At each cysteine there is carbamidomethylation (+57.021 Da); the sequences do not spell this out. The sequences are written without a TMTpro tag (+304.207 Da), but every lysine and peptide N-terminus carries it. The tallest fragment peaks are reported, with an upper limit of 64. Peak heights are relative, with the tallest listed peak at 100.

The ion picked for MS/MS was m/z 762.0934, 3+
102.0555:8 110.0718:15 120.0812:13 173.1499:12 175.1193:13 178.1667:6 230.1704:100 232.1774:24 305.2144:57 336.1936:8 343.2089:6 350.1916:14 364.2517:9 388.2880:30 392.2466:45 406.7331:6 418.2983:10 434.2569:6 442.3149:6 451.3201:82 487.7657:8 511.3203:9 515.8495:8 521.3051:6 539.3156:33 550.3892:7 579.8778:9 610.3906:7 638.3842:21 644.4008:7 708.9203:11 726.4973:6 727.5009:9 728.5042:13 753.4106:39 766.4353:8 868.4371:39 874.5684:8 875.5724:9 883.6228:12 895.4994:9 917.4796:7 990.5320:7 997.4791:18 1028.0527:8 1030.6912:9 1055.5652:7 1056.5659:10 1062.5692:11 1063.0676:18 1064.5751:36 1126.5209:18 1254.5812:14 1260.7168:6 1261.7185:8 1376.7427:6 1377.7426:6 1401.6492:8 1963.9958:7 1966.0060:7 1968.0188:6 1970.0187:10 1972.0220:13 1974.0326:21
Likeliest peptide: SFVDDEEQFKK, 99%
Molecular formula: C85[13C]21H165N17[15N]6O31
Theoretical neutral mass: 2283.2568 Da
Intensity explained: 50%
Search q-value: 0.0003
Protein: (thale cress) hypothetical protein (At2g44310, A0A178VQV6)
Species: Arabidopsis thaliana
Measured neutral mass: 2283.258 Da
Fragment assignments: 102.0555 (E immonium) | 120.0812 (F immonium) | 305.2144 (cleaved tag) | 364.2517 (a(1)) | 392.2466 (b(1)) | 442.3149 (y(2)^2) | 451.3201 (y(1)) | 511.3203 (a(2)) | 515.8495 (y(3)^2) | 521.3051 (b(2)-H2O) | 539.3156 (b(2)) | 579.8778 (y(4)^2) | 610.3906 (a(3)) | 638.3842 (b(3)) | 644.4008 (y(5)^2) | 708.9203 (y(6)^2) | 753.4106 (b(4)) | 766.4353 (y(7)^2) | 868.4371 (b(5)) | 883.6228 (y(2)) | 917.4796 (b(10)^2) | 997.4791 (b(6)) | 1030.6912 (y(3)) | 1126.5209 (b(7)) | 1254.5812 (b(8)) | 1401.6492 (b(9))

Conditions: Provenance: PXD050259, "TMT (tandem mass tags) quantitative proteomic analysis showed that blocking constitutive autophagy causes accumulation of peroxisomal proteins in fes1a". In terms of species, the sample is from Arabidopsis thaliana. Sample details: material: seedlings; medium: MS solid medium. Protease used: trypsin. Instrument: Q Exactive HF; fragmentation: HCD.